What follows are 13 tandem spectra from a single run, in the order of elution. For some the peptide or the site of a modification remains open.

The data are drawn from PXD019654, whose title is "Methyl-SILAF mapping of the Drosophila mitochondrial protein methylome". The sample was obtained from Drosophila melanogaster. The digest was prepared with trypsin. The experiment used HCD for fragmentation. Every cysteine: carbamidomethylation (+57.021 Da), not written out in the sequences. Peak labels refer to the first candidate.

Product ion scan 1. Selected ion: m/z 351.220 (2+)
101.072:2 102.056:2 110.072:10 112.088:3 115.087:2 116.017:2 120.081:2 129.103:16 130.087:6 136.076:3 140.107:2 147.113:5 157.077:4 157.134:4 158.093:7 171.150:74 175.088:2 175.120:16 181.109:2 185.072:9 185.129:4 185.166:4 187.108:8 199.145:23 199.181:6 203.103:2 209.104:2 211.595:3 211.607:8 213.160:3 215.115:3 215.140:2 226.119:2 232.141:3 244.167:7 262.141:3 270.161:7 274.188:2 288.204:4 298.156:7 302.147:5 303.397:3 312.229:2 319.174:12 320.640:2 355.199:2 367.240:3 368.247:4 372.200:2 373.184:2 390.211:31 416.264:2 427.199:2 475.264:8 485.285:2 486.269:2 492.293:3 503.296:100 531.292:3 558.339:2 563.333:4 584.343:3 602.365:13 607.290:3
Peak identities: 175.12 y1 +R, 232.14 y2 +G, 319.17 y3 +S, 390.21 y4 +A, 503.30 y5 +L, 602.37 y6 +V, 199.15 b2 +VV, 312.23 b3 +L, 158.09 y1-NH3, 215.12 y2-NH3, 302.15 y3-NH3, 372.20 y4-H2O, 373.18 y4-NH3, 485.29 y5-H2O, 486.27 y5-NH3, 171.15 a2, 157.13 LA-CO internal, 185.13 LA internal, 185.17 VL-CO internal, 213.16 VL internal, 112.09 imm. R-NH3
Matches: {"VVLASGR": 0.95}
Order taken from the database: none

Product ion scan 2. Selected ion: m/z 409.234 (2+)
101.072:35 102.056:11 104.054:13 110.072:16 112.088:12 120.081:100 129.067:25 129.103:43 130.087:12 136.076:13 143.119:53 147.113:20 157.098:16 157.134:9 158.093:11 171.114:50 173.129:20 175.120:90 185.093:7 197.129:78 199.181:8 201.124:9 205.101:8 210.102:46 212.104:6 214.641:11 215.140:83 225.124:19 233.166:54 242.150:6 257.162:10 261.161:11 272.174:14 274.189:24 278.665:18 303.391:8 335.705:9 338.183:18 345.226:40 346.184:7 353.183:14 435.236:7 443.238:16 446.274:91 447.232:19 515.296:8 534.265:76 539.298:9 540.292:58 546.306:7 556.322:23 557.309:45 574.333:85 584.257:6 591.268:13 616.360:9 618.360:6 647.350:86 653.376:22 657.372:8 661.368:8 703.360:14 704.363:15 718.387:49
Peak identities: 175.12 y1 +R, 346.18 y3 +NG, 447.23 y4 +T, 534.27 y5 +S, 647.35 y6 +L, 718.39 y7 +A, 171.11 b2 +VA, 158.09 y1-NH3, 143.12 a2, 112.09 imm. R-NH3
Matches: {"VALSTNGR": 0.95}
Protein's organism: Drosophila melanogaster | Order taken from the database: N6-G7

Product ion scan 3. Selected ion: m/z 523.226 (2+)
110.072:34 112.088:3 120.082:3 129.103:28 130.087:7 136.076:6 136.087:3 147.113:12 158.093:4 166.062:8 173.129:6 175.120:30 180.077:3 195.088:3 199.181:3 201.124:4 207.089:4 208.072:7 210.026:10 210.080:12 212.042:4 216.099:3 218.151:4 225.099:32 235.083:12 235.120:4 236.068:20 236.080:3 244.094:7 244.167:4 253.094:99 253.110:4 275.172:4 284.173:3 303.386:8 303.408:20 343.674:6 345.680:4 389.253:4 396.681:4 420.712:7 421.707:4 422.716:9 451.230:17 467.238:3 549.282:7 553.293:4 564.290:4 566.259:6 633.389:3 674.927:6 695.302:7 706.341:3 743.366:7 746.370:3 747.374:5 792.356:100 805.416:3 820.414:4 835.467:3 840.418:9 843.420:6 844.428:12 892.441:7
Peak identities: no ion series assigned
Matches: unknown

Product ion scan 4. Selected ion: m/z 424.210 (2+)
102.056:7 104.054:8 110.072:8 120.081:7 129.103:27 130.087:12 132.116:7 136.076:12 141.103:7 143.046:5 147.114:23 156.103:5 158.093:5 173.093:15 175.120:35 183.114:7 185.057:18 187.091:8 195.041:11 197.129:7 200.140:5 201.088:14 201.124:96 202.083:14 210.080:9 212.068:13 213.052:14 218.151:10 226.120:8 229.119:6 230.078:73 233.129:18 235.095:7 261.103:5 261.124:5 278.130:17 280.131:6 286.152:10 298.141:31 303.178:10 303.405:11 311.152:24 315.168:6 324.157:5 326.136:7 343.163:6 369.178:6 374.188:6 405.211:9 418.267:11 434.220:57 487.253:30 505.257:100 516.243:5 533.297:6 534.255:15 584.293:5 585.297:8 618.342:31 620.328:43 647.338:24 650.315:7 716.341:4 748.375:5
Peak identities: 175.12 y1 +R, 303.18 y2 +Q, 434.22 y3 +M, 505.26 y4 +A, 618.34 y5 +I, 230.08 b2 +DN, 343.16 b3 +I, 158.09 y1-NH3, 286.15 y2-NH3, 212.07 b2-H2O, 213.05 b2-NH3, 326.14 b3-NH3, 202.08 a2, 315.17 a3, 104.05 imm. M
Matches: {"DNIAMQR": 0.85}
Protein's organism: Drosophila melanogaster | Order taken from the database: D1-N2

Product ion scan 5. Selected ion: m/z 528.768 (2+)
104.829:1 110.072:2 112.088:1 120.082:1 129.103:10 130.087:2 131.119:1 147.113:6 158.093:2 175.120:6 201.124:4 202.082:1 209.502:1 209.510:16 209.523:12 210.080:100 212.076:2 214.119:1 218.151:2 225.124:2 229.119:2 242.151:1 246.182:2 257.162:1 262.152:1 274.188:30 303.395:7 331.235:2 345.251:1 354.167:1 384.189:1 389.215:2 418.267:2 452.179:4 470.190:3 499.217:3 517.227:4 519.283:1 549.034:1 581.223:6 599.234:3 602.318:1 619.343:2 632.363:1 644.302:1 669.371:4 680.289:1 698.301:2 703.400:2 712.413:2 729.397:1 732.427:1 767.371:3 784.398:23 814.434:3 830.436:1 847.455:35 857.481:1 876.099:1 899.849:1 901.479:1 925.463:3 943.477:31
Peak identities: no ion series assigned
Matches: no reliable match

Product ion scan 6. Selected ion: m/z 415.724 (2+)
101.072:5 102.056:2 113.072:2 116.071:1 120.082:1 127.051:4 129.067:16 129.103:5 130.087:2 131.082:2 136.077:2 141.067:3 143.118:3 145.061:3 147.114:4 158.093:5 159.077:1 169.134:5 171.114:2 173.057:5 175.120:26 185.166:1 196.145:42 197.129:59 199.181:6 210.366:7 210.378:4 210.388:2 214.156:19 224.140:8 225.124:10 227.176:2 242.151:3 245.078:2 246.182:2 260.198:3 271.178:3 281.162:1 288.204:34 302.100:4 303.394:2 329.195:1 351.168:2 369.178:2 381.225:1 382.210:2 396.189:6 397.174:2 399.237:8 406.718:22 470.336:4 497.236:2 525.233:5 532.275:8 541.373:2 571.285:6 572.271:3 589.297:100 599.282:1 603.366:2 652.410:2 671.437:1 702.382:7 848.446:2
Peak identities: 175.12 y1 +R, 288.20 y2 +L, 532.28 y4 +DE, 589.30 y5 +G, 702.38 y6 +I, 242.15 b2 +QI, 158.09 y1-NH3, 399.24 y3-H2O, 571.29 y5-H2O, 572.27 y5-NH3, 224.14 b2-H2O, 225.12 b2-NH3, 281.16 b3-H2O, 396.19 b4-H2O, 397.17 b4-NH3, 525.23 b5-H2O, 101.07 a1, 214.16 a2, 271.18 a3, 406.72 precursor-H2O 2+, 143.12 IG-CO internal, 145.06 GD-CO internal, 171.11 IG internal, 173.06 GD internal, 245.08 DE internal, 302.10 GDE internal, 102.06 imm. E
Matches: {"QIGDELR": 0.90}
Protein's organism: Drosophila melanogaster | Order taken from the database: D4-E5

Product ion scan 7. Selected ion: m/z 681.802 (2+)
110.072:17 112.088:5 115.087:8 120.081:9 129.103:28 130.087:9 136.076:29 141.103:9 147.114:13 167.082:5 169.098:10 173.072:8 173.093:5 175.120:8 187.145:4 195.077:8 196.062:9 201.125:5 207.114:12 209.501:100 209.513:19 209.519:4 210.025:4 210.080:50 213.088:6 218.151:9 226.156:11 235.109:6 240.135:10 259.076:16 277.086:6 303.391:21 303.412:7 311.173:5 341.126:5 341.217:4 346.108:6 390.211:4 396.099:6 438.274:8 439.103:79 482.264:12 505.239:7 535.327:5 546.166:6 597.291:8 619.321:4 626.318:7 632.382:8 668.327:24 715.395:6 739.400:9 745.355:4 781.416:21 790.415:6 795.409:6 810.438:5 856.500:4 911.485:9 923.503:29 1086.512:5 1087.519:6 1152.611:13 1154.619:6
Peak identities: no ion series assigned
Matches: unidentified

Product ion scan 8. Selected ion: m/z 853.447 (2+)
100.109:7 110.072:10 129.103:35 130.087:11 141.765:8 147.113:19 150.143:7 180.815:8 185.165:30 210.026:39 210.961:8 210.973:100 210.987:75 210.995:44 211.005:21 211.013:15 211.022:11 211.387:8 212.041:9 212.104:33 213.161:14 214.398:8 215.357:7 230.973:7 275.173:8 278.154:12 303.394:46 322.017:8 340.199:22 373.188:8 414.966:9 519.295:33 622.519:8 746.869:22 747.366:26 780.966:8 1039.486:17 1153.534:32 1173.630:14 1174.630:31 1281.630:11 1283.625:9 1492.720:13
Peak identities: no ion series assigned
Matches: no confident match

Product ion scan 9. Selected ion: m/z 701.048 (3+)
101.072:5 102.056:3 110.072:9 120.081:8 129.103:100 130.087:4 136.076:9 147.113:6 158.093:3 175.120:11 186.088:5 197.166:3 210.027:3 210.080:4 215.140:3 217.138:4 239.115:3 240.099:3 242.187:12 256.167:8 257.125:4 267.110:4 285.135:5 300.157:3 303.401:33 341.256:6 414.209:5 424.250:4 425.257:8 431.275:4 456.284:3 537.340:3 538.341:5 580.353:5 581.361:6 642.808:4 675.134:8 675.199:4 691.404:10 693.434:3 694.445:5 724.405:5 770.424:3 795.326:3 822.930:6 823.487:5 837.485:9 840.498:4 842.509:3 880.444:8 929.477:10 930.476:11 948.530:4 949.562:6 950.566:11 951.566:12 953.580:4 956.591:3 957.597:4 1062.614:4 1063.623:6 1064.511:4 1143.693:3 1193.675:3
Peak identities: no ion series assigned
Matches: not identified

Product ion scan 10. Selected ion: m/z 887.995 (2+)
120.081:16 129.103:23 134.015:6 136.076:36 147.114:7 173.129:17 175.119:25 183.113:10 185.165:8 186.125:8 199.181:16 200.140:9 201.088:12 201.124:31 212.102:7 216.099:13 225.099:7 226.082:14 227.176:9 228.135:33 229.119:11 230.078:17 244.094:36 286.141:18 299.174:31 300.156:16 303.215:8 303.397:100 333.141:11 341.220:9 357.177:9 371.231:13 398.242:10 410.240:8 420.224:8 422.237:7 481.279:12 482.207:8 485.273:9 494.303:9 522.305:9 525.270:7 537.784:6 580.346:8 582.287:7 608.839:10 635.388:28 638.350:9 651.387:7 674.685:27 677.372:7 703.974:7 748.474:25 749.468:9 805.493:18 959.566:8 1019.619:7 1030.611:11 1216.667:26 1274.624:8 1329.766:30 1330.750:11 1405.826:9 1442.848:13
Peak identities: no ion series assigned
Matches: not identified

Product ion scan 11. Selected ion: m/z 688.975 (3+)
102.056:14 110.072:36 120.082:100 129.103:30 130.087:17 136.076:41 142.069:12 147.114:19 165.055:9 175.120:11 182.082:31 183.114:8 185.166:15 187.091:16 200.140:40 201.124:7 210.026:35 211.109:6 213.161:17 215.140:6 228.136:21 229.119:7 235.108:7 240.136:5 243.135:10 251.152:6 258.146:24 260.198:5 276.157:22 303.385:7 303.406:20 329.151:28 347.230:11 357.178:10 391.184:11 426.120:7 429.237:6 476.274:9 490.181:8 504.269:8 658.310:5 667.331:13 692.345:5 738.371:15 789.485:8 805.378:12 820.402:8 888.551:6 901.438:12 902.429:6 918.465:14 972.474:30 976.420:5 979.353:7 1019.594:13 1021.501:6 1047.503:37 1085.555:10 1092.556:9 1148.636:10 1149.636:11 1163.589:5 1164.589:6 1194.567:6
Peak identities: no ion series assigned
Matches: no reliable match

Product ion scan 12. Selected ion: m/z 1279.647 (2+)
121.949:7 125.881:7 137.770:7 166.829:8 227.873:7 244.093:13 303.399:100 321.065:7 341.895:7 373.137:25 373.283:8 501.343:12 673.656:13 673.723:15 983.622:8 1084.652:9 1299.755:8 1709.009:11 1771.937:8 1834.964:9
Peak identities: no ion series assigned
Matches: no confident match

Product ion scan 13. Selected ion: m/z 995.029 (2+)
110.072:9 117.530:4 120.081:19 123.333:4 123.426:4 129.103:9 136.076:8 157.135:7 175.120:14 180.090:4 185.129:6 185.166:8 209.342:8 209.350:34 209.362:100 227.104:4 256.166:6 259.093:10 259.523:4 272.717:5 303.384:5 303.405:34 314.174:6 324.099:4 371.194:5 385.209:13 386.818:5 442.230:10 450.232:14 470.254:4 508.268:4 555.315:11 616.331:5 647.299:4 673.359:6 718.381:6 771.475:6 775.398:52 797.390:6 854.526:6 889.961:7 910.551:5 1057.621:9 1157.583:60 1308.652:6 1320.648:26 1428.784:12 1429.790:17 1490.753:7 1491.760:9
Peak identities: no ion series assigned
Matches: no confident match
A peptide near this m/z would explain some peaks: AIAELGIYPAVDPLDSTSR (2+), giving 175.12 y1, 185.13 b2, 256.17 b3, 385.21 b4, 450.23 y4, 555.32 b6, 775.40 y7, 1157.58 y11, 1320.65 y12, 1490.75 y14